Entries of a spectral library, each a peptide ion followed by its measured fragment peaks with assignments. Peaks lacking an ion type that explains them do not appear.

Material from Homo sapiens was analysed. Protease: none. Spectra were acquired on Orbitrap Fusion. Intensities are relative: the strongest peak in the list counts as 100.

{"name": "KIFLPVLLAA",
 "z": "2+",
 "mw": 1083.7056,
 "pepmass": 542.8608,
 "mz": [120.081, 161.092, 310.213, 358.214, 423.297, 457.282, 474.345, 502.339, 599.390, 670.466, 698.461, 783.548, 811.544, 924.635],
 "intensity": [7, 21, 24, 4, 16, 3, 8, 23, 8, 14, 82, 21, 100, 22],
 "annotation": ["F immonium", "y2", "int. LPV", "int. FLP", "int. LPVL", "int. FLPV", "a4", "b4", "b5", "a6", "b6", "a7", "b7", "b8"]}
Assignment confidence: 0.99

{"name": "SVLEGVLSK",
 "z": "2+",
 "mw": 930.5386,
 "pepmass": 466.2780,
 "mz": [102.055, 129.102, 130.087, 147.113, 157.097, 159.077, 159.113, 173.129, 185.165, 187.072, 187.108, 201.124, 213.160, 215.139, 216.135, 234.146, 243.134, 268.129, 270.182, 286.140, 300.156, 300.192, 329.219, 347.229, 357.215, 399.225, 446.297, 468.246, 486.258, 503.319, 614.351, 632.363, 727.437, 745.447],
 "intensity": [2, 13, 3, 7, 2, 1, 100, 2, 2, 5, 21, 3, 2, 11, 5, 24, 13, 2, 4, 11, 18, 2, 3, 23, 2, 12, 3, 3, 2, 31, 9, 27, 3, 44],
 "annotation": ["E immonium", "y1-H2O", "y1-NH3", "y1", "int. GV", "int. EG-CO", "a2", "int. LS-CO", "int. VL-CO", "int. EG", "b2", "int. LS", "int. VL", "y4-NH3++", "y2-H2O", "y2", "int. LE", "int. EGV-H2O", "int. GVL", "int. EGV", "int. LEG", "b3", "y3-H2O", "y3", "int. GVLS", "int. VLEG", "y4", "b5-H2O", "b5", "y5", "y6-H2O", "y6", "y7-H2O", "y7"]}
Assignment confidence: 0.99

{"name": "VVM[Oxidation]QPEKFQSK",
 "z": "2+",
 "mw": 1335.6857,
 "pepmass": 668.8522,
 "mz": [171.150, 199.145, 276.102, 346.180, 509.273, 569.779, 619.318, 636.854, 637.368, 863.464, 974.498, 1074.557, 1138.560],
 "intensity": [19, 8, 8, 8, 17, 12, 7, 10, 6, 100, 23, 11, 14],
 "annotation": ["a2", "b2", "int. M[Oxidation]Q", "b3", "y4", "y9++", "y10++", "precursor-CH4SO++", "y5", "y7", "y8-NH3", "y9-CH4SO", "y9"]}
Assignment confidence: 0.99

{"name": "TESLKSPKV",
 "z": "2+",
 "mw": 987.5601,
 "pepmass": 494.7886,
 "mz": [102.055, 118.086, 203.103, 231.098, 246.182, 300.119, 313.187, 318.129, 326.206, 329.219, 343.234, 416.251, 430.267, 435.259, 441.283, 558.359, 646.342, 671.448, 758.478, 887.518],
 "intensity": [8, 6, 100, 63, 18, 13, 20, 16, 6, 9, 34, 30, 24, 7, 8, 16, 11, 11, 94, 8],
 "annotation": ["E immonium", "y1", "a2", "b2", "y2", "b3-H2O", "int. KSP", "b3", "y3-NH3", "int. SLK", "y3", "int. SLKS", "y4", "y8-H2O++", "int. KSPK", "y5", "b6", "y6", "y7", "y8"]}
Assignment confidence: 0.99

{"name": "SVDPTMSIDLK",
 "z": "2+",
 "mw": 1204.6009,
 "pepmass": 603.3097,
 "mz": [129.102, 147.113, 159.113, 173.128, 187.108, 201.123, 215.103, 242.187, 260.197, 302.135, 314.135, 316.152, 330.149, 375.224, 452.743, 488.307, 575.341, 645.296, 706.383, 807.431, 886.468, 904.480, 1019.508],
 "intensity": [28, 6, 100, 5, 27, 6, 6, 4, 25, 14, 7, 5, 4, 7, 5, 7, 25, 9, 25, 42, 6, 76, 31],
 "annotation": ["y1-H2O", "y1", "a2", "int. SI-CO", "b2", "int. SI", "int. VD", "y2-H2O", "y2", "b3", "int. DPT", "int. SID", "int. PTM", "y3", "y8++", "y4", "y5", "int. PTMSID", "y6", "y7", "y8-H2O", "y8", "y9"]}
Assignment confidence: 0.99

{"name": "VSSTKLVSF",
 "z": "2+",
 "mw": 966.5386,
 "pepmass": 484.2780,
 "mz": [120.081, 159.113, 166.086, 169.097, 185.165, 187.108, 212.140, 213.160, 230.150, 235.108, 253.119, 256.130, 299.172, 317.182, 325.223, 341.255, 343.234, 357.178, 404.214, 428.287, 430.267, 442.303, 503.281, 588.372, 593.366, 598.357, 616.368, 694.416, 715.437, 781.449, 850.469, 868.479],
 "intensity": [61, 79, 85, 11, 6, 45, 17, 8, 36, 8, 53, 8, 13, 20, 7, 14, 7, 8, 20, 8, 62, 12, 15, 20, 18, 44, 100, 11, 17, 21, 7, 24],
 "annotation": ["F immonium", "a2", "y1", "b2-H2O", "int. LV-CO", "b2", "int. TK-H2O", "int. LV", "int. TK", "y2-H2O", "y2", "b3-H2O", "int. STK-H2O", "int. STK", "int. TKL-H2O", "int. KLV", "int. TKL", "b4-H2O", "int. SSTK", "int. KLVS", "int. STKL", "int. TKLV", "b5", "a6", "y5", "b6-H2O", "b6", "y6", "b7", "y7", "y8-H2O", "y8"]}
Assignment confidence: 0.99